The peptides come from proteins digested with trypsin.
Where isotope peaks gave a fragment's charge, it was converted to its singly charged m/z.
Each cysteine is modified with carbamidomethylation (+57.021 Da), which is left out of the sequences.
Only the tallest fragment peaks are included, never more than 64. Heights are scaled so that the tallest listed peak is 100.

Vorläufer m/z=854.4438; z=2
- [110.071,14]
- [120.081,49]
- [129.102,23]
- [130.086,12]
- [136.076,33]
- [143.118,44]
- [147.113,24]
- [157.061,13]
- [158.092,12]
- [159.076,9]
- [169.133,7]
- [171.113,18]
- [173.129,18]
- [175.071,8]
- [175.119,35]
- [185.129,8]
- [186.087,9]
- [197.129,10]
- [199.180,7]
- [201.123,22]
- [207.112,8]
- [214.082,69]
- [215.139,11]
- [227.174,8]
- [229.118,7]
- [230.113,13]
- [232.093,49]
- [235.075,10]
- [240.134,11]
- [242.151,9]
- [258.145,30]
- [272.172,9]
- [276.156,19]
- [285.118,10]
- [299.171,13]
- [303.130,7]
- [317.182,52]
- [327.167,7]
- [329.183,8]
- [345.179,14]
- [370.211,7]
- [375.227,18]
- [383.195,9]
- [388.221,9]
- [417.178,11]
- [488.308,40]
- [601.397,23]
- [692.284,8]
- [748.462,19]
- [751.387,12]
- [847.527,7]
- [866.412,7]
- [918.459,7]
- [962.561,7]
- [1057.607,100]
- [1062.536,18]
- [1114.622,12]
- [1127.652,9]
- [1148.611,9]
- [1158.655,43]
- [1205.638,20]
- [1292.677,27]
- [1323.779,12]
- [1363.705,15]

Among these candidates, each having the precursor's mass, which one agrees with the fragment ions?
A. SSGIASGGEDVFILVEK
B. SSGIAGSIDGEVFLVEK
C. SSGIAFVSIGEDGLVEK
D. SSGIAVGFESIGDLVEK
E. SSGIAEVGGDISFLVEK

Option A.

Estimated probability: 99%
Fragment matches: imm(F) 120.081, y1-18 129.102, y1-17 130.086, int(GI-28) 143.118, y1 147.113, b2-18 157.061, int(AS) 159.076, int(GI) 171.113, b2 175.071, int(IA) 185.129, int(IL-28) 199.180, int(VE-28) 201.123, b3-18 214.082, int(IL) 227.174, int(VE) 229.118, b3 232.093, int(GIA) 242.151, y2-18 258.145, y2 276.156, a4 317.182, b4-18 327.167, int(SGIA) 329.183, b4 345.179, y3 375.227, y4 488.308, y5 601.397, y6 748.462, y7 847.527, y8 962.561, y10 1148.611, y11 1205.638, y12 1292.677, y13 1363.705